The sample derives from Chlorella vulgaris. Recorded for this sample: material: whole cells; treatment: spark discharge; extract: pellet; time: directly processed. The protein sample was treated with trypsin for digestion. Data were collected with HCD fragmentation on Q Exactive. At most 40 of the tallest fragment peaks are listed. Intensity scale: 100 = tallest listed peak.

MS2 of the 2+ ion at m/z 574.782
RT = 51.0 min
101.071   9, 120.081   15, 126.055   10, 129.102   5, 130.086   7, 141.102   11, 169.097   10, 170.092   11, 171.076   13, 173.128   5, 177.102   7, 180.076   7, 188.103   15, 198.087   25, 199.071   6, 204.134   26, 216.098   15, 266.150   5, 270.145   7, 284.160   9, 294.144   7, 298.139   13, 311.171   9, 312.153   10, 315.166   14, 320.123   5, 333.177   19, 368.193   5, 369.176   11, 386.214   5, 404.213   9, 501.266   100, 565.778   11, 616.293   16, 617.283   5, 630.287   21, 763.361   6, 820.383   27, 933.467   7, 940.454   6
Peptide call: QSIGFDPAE[+57.0215]K
Reliability: 0.75
Precursor neutral mass: 1147.549 Da
Marked peaks: 101.071 [a1], 120.081 [immonium F], 129.102 [y1-H2O], 130.086 [y1-NH3], 141.102 [internal-PA-CO], 169.097 [internal-PA], 188.103 [a2], 198.087 [b2-H2O], 199.071 [b2-NH3], 216.098 [b2], 311.171 [b3-H2O], 312.153 [b3-NH3], 315.166 [y2-H2O], 320.123 [internal-GFD], 333.177 [y2], 368.193 [b4-H2O], 369.176 [b4-NH3], 404.213 [y3], 501.266 [y4], 565.778 [p-H2O++], 616.293 [y5], 630.287 [b6-H2O], 763.361 [y6], 820.383 [y7], 933.467 [y8]